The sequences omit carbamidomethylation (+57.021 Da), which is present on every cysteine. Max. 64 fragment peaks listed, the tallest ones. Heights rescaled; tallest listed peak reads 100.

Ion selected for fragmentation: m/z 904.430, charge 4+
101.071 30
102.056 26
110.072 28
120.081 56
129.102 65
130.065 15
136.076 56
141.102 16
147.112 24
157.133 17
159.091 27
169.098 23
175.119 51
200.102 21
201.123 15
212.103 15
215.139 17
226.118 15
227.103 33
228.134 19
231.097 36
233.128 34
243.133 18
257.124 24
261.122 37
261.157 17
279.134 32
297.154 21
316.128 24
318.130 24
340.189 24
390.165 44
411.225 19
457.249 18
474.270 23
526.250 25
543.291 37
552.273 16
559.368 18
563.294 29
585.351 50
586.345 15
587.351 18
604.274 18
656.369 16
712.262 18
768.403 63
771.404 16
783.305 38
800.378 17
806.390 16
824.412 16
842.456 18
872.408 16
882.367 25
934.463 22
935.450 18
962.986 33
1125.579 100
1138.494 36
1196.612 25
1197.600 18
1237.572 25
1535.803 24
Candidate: SSPAQGNRQESTVSFNPYEPELAPWAADKGPQR
Confidence: 0.90
Runners-up: none found
Modified residues: none; Explained intensity: 45%; Backbone bonds with an ion: 9 of 32; Taxon: Homo sapiens
Ion assignments:
- immonium Q, 101.07
- immonium E, 102.06
- immonium F, 120.08
- immonium Y, 136.08
- immonium W, 159.09
- y1, 175.12
- internal AQG, 257.12
- internal PAQ, 297.15
- internal EST, 318.13
- internal PEL, 340.19
- internal PYE, 390.17
- internal PELA, 411.23
- y4, 457.25
- y10(2+), 563.29
- y5, 585.35
- y14(2+), 768.40
- y7, 771.40
- y15-NH3(2+), 824.41
- y8, 842.46
- y17(2+), 962.99
- y10, 1125.58
- y11, 1196.61
- y14, 1535.80

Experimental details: Origin (species): Homo sapiens. Conditions of this sample: material: peripheral blood mononuclear cells; treatment: inflammatory stimulation; extract: nuclear proteins; method: Q Exactive LC-MS/MS. enzyme=trypsin. Peptide fragmentation: HCD.